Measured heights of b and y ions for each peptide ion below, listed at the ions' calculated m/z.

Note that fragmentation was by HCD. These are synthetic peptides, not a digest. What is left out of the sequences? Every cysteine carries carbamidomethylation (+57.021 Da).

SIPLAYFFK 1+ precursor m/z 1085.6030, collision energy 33
885.487; 100 y7+
604.313; 48 y4+
441.250; 44 y3+
675.350; 27 y5+
294.181; 23 y2+
482.297; 15 b5+
298.176; 13 b3+
147.113; 9 y1+
645.361; 8 b6+
411.260; 7 b4+
788.434; 4 y6+
201.123; 3 b2+
939.497; 3 b8+

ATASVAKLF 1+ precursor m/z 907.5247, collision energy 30
742.446; 100 b8+
407.265; 40 y3+
430.230; 35 b5+
478.302; 29 y4+
331.161; 27 b4+
501.267; 22 b6+
629.362; 16 b7+
279.170; 7 y2+
173.092; 6 b2+
735.440; 5 y7+
244.129; 3 b3+

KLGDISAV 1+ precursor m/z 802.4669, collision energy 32
414.235; 100 b4+
527.319; 66 b5+
685.388; 44 b7+
614.351; 31 b6+
299.208; 19 b3+
242.186; 10 b2+
276.155; 10 y3+
674.372; 5 y7+
189.123; 4 y2+
389.239; 3 y4+
561.288; 3 y6+
118.086; 2 y1+

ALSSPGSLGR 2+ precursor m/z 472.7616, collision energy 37
760.395; 100 y8+
586.331; 98 y6+
293.669; 41 y6++
185.128; 36 b2+
489.278; 32 y5+
673.363; 23 y7+
175.119; 10 y1+
432.257; 9 y4+
232.140; 5 y2+
272.160; 5 b3+
337.185; 4 y7++
345.224; 4 y3+

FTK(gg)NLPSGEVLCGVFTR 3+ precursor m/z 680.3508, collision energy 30
739.356; 100 y6+
852.440; 69 y7+
579.325; 59 y5+
718.388; 28 b5+
423.235; 21 y3+
951.508; 17 y8+
1088.537; 17 b9+
661.332; 15 y12++
370.181; 11 y6++
544.772; 10 b9++
1187.605; 9 b10+
522.303; 8 y4+
175.119; 7 y1+
426.723; 6 y7++
594.306; 6 b10++
1137.572; 6 y10+
249.123; 5 b2+
276.167; 5 y2+
1224.604; 5 y11+
605.304; 4 b4+
959.495; 4 b8+
480.251; 3 b8++
491.261; 3 b3+
1080.551; 3 y9+
1321.657; 3 y12+
815.441; 2 b6+
902.473; 2 b7+
1300.690; 2 b11+
408.224; 1 b6++
476.258; 1 y8++
650.848; 1 b11++

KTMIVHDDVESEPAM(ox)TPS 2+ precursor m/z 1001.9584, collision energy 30
203.103; 100 y2+
619.276; 59 y6+
1384.641; 51 b12+
304.150; 36 y3+
776.869; 30 b14++
850.387; 27 b15++
900.911; 26 b16++
1168.567; 21 b10+
692.824; 20 b12++
1039.524; 18 b9+
710.402; 17 b6+
940.456; 17 b8+
573.343; 14 b5+
741.351; 14 b13++
825.429; 11 b7+
1255.599; 8 b11+
451.186; 6 y4+
474.274; 6 b4+
628.303; 6 b11++
1552.731; 3 b14+
361.190; 2 b3+
520.266; 2 b9++
748.318; 2 y7+

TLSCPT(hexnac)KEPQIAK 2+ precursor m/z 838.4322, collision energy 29
556.345; 100 y5+
218.150; 87 y2+
215.139; 66 b2+
147.113; 31 y1+
1214.663; 30 y9+
462.202; 23 b4+
331.234; 16 y3+
731.366; 13 y11++
685.388; 12 y6+
813.483; 12 y7+
302.171; 10 b3+